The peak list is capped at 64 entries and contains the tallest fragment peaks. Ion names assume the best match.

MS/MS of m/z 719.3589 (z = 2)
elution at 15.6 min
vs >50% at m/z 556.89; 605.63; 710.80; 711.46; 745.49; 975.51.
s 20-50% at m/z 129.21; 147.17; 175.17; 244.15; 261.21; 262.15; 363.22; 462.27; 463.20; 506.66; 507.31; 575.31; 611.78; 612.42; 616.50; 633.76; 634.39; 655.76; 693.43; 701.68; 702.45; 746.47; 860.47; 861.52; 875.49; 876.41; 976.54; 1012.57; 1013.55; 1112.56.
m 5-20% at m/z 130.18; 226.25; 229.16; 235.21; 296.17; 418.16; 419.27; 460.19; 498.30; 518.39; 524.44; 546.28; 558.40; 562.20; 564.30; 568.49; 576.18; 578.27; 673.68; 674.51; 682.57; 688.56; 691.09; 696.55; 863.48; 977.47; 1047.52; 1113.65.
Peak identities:
mz,ion
175.17,y1 +R
363.22,y3 +ST
462.27,y4 +V
575.31,y5 +I
688.56,y6 +I
745.49,y7 +G
860.47,y8 +N(deam)
975.51,y9 +D
1112.56,y10 +H
556.89,y10²⁺
605.63,y11²⁺ +P
691.09,y13²⁺ +NG
229.16,b3 +GNG
463.20,b5 +PH
578.27,b6 +D
863.48,b9 +N(deam)GI
1047.52,a11
710.80,precursor-H2O²⁺
746.47,y7 iso1
861.52,y8 iso1
1113.65,y10 iso1
Candidate sequences: {"GNGPHDN(deam)GIIVSTR": "secure"}
Modified residues: deamidation on N7 | Monoisotopic mass: 1436.7008 Da | Bond coverage: 11 of 13 | Stretches of unproven order: N2-G3, S12-T13

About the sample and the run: Origin (species): Mus musculus. Recorded for this sample: material: pancreatic cancer cells; genotype: wild type (parental); extract: cell surface biotinylation enrichment. Digestion enzyme: trypsin. Mass spectrometer: Orbitrap Fusion Lumos. Fragmentation method: HCD. The fragment scans are low resolution (about ±0.5 m/z).